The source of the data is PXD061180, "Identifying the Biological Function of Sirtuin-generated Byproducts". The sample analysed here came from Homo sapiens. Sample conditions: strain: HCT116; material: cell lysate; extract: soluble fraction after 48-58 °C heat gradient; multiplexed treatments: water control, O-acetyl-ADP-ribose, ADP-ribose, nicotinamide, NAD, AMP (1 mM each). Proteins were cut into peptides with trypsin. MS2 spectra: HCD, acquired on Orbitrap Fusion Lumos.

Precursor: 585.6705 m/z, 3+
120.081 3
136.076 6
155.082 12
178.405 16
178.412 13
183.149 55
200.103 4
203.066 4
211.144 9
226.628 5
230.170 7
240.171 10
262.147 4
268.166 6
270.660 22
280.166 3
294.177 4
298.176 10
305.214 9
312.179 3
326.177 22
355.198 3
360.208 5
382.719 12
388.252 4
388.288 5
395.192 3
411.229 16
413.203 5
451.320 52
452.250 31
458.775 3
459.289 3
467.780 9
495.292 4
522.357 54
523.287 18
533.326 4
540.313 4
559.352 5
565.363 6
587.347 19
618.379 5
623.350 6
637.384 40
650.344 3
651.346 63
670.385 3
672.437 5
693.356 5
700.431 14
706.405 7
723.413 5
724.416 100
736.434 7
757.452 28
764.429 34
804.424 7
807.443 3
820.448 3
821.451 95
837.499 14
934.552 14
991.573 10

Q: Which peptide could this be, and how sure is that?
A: {"[TMTpro]-M[Oxidation]AQLGPISDAK[TMTpro]": "99%"}

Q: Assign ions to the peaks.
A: 155.082 is GP internal, 183.149 is PI-CO internal, 200.103 is AQ internal, 203.066 is SD internal, 211.144 is PI internal, 268.166 is LGP internal, 280.166 is PIS-H2O internal, 298.176 is PIS internal, 305.214 is whole tag, 355.198 is GPIS internal, 413.203 is PISD internal, 451.320 is y1+, 452.250 is b1+, 458.775 is y6-H2O++, 459.289 is b2-CH4SO+, 467.780 is y6++, 495.292 is a2+, 522.357 is y2+, 523.287 is b2+, 587.347 is b3-CH4SO+, 623.350 is a3+, 637.384 is y3+, 651.346 is b3+, 700.431 is b4-CH4SO+, 706.405 is y4-H2O+, 724.416 is y4+, 736.434 is a4+, 757.452 is b5-CH4SO+, 764.429 is b4+, 804.424 is b5-NH3+, 821.451 is b5+, 837.499 is y5+, 934.552 is y6+, 991.573 is y7+

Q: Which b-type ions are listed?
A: b1, b2, b3, b4 and b5.

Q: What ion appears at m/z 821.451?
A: The peak at m/z 821.451 is the ion b5+, which here means the first 5 residues (MAQLG), charge 1+.